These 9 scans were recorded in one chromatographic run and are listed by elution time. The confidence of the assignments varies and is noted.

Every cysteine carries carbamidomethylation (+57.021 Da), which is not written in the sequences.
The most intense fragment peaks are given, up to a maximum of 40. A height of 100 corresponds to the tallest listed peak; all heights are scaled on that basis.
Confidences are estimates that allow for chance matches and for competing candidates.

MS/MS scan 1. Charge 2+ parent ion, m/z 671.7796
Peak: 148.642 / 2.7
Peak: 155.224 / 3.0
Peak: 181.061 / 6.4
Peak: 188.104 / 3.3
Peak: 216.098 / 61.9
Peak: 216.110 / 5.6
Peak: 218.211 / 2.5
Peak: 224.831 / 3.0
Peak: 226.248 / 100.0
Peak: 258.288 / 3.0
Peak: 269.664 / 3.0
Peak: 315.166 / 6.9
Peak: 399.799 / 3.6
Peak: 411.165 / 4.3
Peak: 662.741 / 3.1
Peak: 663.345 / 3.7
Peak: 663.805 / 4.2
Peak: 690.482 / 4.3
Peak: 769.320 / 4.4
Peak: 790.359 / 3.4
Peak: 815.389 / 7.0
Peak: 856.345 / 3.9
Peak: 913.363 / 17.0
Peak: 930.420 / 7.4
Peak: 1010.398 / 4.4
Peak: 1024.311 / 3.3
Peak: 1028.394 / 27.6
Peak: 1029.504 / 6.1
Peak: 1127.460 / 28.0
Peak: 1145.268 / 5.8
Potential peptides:
* SQVDGSTEQS(ph)PK (near certain, 98%)
Theoretical neutral mass: 1341.5450 Da
Bond coverage: 6 of 11
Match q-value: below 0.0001
Matched peaks: 411.165 y3 | 769.320 y6 | 856.345 y7 | 913.363 y8 | 1028.394 y9 | 1127.460 y10 | 216.098 b2 | 315.166 b3 | 815.389 y8-H3PO4 | 930.420 y9-H3PO4 | 188.104 a2

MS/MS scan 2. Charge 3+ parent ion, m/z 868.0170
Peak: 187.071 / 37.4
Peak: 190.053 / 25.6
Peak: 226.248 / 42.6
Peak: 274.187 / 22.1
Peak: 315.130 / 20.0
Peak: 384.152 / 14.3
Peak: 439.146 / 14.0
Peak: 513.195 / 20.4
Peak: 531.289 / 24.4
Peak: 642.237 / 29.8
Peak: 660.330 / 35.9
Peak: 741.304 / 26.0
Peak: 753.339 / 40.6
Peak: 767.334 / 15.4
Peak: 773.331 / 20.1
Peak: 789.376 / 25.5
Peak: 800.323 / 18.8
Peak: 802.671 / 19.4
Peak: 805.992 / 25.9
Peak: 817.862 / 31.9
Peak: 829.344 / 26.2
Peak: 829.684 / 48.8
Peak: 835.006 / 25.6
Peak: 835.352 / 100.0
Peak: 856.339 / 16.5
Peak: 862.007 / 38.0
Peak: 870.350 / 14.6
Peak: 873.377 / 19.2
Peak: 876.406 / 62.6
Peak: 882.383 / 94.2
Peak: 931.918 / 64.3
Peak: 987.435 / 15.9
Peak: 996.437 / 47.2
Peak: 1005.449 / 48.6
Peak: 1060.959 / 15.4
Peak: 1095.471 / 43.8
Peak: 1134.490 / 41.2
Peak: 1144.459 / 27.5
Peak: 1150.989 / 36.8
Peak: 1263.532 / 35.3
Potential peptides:
* GEQS(ph)EEVEENKEEESEEQEVR (near certain, 99%)
Theoretical neutral mass: 2601.0239 Da
Bond coverage: 16 of 20
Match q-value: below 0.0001
Matched peaks: 274.187 y2 | 531.289 y4 | 660.330 y5 | 789.376 y6 | 876.406 y7 | 1005.449 y8 | 1134.490 y9 | 1263.532 y10 | 753.339 y12 2+ | 817.862 y13 2+ | 882.383 y14 2+ | 931.918 y15 2+ | 996.437 y16 2+ | 1060.959 y17 2+ | 1144.459 y18 2+ | 805.992 y19 3+ | 187.071 b2 | 315.130 b3 | 987.435 y8-H2O | 873.377 y14-H2O 2+ | 1095.471 y18-H3PO4 2+ | 384.152 b4-H3PO4 | 513.195 b5-H3PO4 | 642.237 b6-H3PO4 | 741.304 b7-H3PO4 | 870.350 b8-H3PO4 | 835.352 precursor-H3PO4 3+ | 862.007 precursor-H2O 3+

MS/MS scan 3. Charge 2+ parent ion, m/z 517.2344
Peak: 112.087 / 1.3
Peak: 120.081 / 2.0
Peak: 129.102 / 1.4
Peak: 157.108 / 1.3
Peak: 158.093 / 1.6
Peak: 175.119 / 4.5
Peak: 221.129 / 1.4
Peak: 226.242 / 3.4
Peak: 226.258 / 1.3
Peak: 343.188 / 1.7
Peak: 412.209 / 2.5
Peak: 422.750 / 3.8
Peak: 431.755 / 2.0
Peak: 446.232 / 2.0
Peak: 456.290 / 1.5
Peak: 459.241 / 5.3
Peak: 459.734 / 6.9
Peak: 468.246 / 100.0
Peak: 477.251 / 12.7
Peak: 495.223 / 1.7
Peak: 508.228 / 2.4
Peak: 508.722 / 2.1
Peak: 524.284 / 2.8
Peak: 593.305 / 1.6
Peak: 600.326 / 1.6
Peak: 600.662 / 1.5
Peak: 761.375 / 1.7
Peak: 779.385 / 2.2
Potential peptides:
* RWS(ph)FTTR (near certain, 98%)
Theoretical neutral mass: 1032.4542 Da
Bond coverage: 3 of 6
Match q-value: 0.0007
Taxon: Arabidopsis thaliana
Matched peaks: 175.119 y1 | 524.284 y4 | 343.188 b2 | 157.108 y1-H2O | 158.093 y1-NH3 | 593.305 y5-H3PO4 | 779.385 y6-H3PO4 | 412.209 b3-H3PO4 | 761.375 b6-H3PO4 | 468.246 precursor-H3PO4 2+ | 508.228 precursor-H2O 2+ | 508.722 precursor-NH3 2+ | 112.087 imm. R-NH3 | 120.081 imm. F

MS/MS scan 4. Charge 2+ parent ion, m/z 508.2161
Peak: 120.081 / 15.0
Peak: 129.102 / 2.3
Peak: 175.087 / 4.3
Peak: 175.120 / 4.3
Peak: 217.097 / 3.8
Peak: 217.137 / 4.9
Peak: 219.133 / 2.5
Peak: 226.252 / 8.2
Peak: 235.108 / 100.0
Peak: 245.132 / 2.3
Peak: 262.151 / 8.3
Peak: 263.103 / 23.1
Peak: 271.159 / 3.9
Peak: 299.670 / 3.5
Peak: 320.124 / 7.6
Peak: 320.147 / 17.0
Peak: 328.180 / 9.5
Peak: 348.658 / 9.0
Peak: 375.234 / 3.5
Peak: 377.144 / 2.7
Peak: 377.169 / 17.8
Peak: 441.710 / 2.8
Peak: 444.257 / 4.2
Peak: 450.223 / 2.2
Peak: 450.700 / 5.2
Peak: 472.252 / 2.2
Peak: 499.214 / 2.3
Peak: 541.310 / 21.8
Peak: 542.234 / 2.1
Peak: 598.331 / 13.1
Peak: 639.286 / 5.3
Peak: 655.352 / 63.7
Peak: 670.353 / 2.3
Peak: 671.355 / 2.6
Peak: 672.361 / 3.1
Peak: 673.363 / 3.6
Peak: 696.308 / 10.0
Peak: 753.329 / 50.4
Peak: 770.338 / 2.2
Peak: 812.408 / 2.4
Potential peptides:
* DFGGPS(ph)LSR (near certain, 99%)
Theoretical neutral mass: 1014.4172 Da
Bond coverage: 8 of 8
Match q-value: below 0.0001
Matched peaks: 175.120 y1 | 262.151 y2 | 375.234 y3 | 542.234 y4 | 639.286 y5 | 320.147 y5 2+ | 696.308 y6 | 348.658 y6 2+ | 753.329 y7 | 377.169 y7 2+ | 450.700 y8 2+ | 263.103 b2 | 320.124 b3 | 377.144 b4 | 444.257 y4-H3PO4 | 541.310 y5-H3PO4 | 271.159 y5-H3PO4 2+ | 598.331 y6-H3PO4 | 299.670 y6-H3PO4 2+ | 655.352 y7-H3PO4 | 328.180 y7-H3PO4 2+ | 235.108 a2 | 499.214 precursor-H2O 2+ | 120.081 imm. F

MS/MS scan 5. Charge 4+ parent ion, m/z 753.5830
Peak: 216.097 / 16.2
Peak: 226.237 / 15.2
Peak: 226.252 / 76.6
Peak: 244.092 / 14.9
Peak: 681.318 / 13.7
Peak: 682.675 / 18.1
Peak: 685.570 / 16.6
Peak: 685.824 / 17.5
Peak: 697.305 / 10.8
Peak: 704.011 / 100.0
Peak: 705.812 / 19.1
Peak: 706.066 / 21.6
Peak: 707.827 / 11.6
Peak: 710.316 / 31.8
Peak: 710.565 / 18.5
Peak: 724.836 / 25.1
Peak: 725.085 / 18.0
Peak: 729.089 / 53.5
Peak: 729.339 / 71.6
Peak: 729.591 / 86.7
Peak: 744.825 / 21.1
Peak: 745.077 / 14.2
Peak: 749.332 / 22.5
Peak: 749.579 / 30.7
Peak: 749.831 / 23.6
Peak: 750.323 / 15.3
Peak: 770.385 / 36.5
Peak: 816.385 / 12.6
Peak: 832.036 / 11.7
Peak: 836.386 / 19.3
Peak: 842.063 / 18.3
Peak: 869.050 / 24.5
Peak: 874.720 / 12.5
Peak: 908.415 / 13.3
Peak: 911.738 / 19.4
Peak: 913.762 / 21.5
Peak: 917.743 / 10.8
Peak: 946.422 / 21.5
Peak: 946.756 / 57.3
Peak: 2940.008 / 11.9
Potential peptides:
* SSSQQEQHEQIYHQNS(ph)HLGSFNFAK (long shot, 25%)
* S(ph)SSQQEQHEQIYHQNSHLGSFNFAK (long shot, 10%)
* SS(ph)SQQEQHEQIYHQNSHLGSFNFAK (long shot, 10%)
* SSS(ph)QQEQHEQIYHQNSHLGSFNFAK (long shot, 10%)
The fragments leave the site open.
Matched peaks under the best match: 770.385 y7 | 832.036 y20 3+ | 874.720 y21 3+ | 946.422 y23 3+ | 816.385 y14-H3PO4 2+ | 244.092 b3-H2O | 729.089 precursor-H3PO4 4+ | 749.332 precursor-NH3 4+ | 729.339 precursor-H3PO4 4+ 13C | 729.591 precursor-H3PO4 4+ 13C2 | 749.579 precursor-NH3 4+ 13C | 749.831 precursor-NH3 4+ 13C2 | 946.756 y23 3+ 13C

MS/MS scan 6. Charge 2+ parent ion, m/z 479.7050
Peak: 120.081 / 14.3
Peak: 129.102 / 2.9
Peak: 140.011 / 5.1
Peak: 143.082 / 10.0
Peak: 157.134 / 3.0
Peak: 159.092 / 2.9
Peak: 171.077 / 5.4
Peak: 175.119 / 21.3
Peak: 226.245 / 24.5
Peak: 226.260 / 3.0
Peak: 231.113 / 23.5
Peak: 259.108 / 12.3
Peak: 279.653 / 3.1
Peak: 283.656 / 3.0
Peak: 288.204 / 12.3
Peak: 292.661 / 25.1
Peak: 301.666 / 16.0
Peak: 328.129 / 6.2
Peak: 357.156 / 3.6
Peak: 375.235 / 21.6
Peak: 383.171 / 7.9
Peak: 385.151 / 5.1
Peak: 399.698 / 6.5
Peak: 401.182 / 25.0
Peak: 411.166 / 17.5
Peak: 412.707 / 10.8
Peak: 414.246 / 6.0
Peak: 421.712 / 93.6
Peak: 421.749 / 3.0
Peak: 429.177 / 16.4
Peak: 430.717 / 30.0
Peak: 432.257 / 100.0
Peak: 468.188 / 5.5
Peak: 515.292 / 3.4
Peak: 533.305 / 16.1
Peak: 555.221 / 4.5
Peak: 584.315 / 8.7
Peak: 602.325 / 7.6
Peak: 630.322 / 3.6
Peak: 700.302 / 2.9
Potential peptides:
* (pyro)-QFS(ph)TGSLR (likely, 65%)
* (pyro)-QFS(ph)TGSIR (long shot, 35%)
Mass alone cannot separate the I and L versions.
Matched peaks under the best match: 175.119 y1 | 288.204 y2 | 375.235 y3 | 432.257 y4 | 533.305 y5 | 700.302 y6 | 259.108 b2 | 414.246 y4-H2O | 515.292 y5-H2O | 602.325 y6-H3PO4 | 301.666 y6-H3PO4 2+ | 328.129 b3-H3PO4 | 429.177 b4-H3PO4 | 231.113 a2 | 430.717 precursor-H3PO4 2+ | 120.081 imm. F

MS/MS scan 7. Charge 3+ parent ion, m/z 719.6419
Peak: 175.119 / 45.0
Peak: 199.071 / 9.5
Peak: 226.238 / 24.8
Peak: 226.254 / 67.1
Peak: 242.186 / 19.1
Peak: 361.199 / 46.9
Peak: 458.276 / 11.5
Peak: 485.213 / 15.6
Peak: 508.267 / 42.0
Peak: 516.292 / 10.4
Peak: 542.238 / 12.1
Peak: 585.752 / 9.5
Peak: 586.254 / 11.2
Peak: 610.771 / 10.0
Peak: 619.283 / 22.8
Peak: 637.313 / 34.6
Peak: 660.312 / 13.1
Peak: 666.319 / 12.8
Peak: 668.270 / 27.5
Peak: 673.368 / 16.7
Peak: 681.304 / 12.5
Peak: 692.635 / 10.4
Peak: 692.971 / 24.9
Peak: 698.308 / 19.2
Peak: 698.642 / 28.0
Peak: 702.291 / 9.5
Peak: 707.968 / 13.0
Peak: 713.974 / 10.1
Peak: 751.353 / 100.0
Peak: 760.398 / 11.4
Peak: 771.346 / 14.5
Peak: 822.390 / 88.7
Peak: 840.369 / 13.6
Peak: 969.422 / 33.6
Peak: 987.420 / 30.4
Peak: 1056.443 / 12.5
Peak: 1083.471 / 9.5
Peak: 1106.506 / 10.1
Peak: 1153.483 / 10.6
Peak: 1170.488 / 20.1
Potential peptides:
* KLS(ph)FSQSESNM(ox)ANEFWR (likely, 65%)
* KLSFS(ph)QSESNM(ox)ANEFWR (long shot, 35%)
The fragments leave the site open.
Matched peaks under the best match: 175.119 y1 | 361.199 y2 | 508.267 y3 | 637.313 y4 | 751.353 y5 | 822.390 y6 | 969.422 y7 | 485.213 y7 2+ | 1083.471 y8 | 542.238 y8 2+ | 1170.488 y9 | 585.752 y9 2+ | 242.186 b2 | 771.346 b6 | 987.420 b8 | 668.270 b11 2+ | 1106.506 y9-CH4SO | 1153.483 y9-NH3 | 458.276 b4-H3PO4 | 673.368 b6-H3PO4 | 760.398 b7-H3PO4 | 840.369 b7-H2O | 1056.443 b9-H2O | 619.283 b11-H3PO4 2+ | 698.308 precursor-CH4SO 3+ | 713.974 precursor-NH3 3+ | 586.254 y9 2+ 13C | 698.642 precursor-CH4SO 3+ 13C

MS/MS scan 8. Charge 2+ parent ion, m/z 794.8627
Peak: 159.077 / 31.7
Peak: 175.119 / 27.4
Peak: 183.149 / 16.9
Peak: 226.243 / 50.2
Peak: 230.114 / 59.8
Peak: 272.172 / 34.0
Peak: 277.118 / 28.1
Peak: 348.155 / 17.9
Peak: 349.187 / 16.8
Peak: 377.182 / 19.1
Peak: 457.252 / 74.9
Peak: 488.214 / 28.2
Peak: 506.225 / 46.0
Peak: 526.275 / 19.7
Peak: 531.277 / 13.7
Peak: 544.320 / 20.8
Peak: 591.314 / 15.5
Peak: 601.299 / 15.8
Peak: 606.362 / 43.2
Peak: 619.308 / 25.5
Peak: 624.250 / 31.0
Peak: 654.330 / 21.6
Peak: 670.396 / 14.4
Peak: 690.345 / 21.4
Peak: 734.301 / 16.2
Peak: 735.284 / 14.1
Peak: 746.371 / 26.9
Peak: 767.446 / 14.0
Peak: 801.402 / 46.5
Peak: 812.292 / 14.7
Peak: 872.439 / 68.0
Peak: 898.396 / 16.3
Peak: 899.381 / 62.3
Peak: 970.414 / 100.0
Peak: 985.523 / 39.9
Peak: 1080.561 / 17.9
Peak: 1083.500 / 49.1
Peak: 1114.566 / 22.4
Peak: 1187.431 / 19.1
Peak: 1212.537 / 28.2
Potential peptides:
* SAAFEIAFQS(ph)PANR (near certain, 99%)
Theoretical neutral mass: 1587.7083 Da
Bond coverage: 9 of 13
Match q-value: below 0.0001
Matched peaks: 175.119 y1 | 457.252 y4 | 624.250 y5 | 899.381 y7 | 970.414 y8 | 1083.500 y9 | 1212.537 y10 | 159.077 b2 | 230.114 b3 | 377.182 b4 | 506.225 b5 | 619.308 b6 | 690.345 b7 | 526.275 y5-H3PO4 | 654.330 y6-H3PO4 | 734.301 y6-H2O | 735.284 y6-NH3 | 801.402 y7-H3PO4 | 872.439 y8-H3PO4 | 985.523 y9-H3PO4 | 1114.566 y10-H3PO4 | 488.214 b5-H2O | 601.299 b6-H2O | 349.187 a4 | 591.314 a6 | 277.118 FE internal | 348.155 AFE internal

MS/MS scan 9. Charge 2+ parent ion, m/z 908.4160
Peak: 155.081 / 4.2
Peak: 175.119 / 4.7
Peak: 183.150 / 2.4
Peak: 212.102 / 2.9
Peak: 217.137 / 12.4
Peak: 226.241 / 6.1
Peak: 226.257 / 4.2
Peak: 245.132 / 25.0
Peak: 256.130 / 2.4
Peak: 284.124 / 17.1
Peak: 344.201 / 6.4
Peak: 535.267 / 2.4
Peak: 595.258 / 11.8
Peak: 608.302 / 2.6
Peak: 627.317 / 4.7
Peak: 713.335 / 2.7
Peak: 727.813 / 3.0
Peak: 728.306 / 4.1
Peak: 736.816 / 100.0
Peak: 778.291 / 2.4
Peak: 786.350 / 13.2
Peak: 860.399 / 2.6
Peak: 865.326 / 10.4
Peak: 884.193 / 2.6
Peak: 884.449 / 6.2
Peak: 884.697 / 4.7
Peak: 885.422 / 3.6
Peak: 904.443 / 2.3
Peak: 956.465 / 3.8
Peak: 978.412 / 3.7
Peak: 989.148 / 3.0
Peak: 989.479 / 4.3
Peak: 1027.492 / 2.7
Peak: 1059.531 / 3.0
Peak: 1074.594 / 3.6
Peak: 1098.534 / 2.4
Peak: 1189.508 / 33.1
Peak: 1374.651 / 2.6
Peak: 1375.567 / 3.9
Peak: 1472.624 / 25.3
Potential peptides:
* MLVPGEPNISY(ph)ICSR (very likely, 85%)
* MLVPGEPNISYICS(ph)R (long shot, 5%)
* MLVPGEPNIS(ph)YICSR (long shot, 5%)
The fragments leave the site open.
Theoretical neutral mass: 1814.8096 Da
Bond coverage: 9 of 14
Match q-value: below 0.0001
Taxon: Arabidopsis thaliana
Matched peaks under the best match: 175.119 y1 | 535.267 y4 | 778.291 y5 | 865.326 y6 | 978.412 y7 | 1189.508 y9 | 595.258 y9 2+ | 1375.567 y11 | 1472.624 y12 | 736.816 y12 2+ | 786.350 y13 2+ | 245.132 b2 | 344.201 b3 | 627.317 b6 | 727.813 y12-H2O 2+ | 728.306 y12-NH3 2+ | 217.137 a2 | 155.081 PG internal | 212.102 PN internal | 284.124 PGE internal | 608.302 PGEPNI internal

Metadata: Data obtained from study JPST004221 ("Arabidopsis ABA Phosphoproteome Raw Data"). The sample was prepared from Arabidopsis thaliana. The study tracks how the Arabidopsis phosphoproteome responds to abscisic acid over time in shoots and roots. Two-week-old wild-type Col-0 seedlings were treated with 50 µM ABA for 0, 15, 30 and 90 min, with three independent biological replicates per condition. Sample details: strain: Col-0; genotype: wild type; material: shoot; treatment: abscisic acid (ABA); dose: 50 µM; time: 90 min; extract: phosphopeptide enrichment (HAMMOC). The proteins were cleaved with trypsin. Data were collected with HCD fragmentation on Q Exactive.